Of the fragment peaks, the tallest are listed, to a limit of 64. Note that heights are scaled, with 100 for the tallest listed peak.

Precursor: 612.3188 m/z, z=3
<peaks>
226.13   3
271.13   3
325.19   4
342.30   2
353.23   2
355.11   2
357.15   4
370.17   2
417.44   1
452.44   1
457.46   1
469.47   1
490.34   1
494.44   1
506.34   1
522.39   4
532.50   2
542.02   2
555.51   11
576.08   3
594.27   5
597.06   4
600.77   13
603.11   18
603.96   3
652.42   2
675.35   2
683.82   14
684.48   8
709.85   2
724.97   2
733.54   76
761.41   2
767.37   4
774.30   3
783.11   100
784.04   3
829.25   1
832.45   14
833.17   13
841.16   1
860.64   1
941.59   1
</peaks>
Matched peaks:
* 761.41 = y6
* 683.82 = y11^2
* 733.54 = y12^2 +V
* 783.11 = y13^2 +V
* 555.51 = y14^3 +V
* 271.13 = b3 +GNV
* 370.17 = b4 +V
* 652.42 = b12^2
* 709.85 = b13^2 +D
* 353.23 = b4-17
Assignment: GNVVVFHANK[+8.0142]NDDYVK[+8.0142] [confident]
Calculated mass: 1833.9344 Da
Explained intensity: 62%
Bond coverage: 7 of 15
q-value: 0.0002
Observed mass: 1833.935 Da

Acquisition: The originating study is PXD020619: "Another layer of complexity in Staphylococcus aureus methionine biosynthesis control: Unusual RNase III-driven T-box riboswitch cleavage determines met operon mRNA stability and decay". Organism(s): Staphylococcus aureus subsp. aureus str. Newman. Conditions of this sample: strain: Newman; material: cells; medium: chemically defined medium without methionine; treatment: methionine addition after methionine deprivation; dose: 10 mM methionine. The protease used was trypsin. Fragment m/z values are accurate only to about 0.5.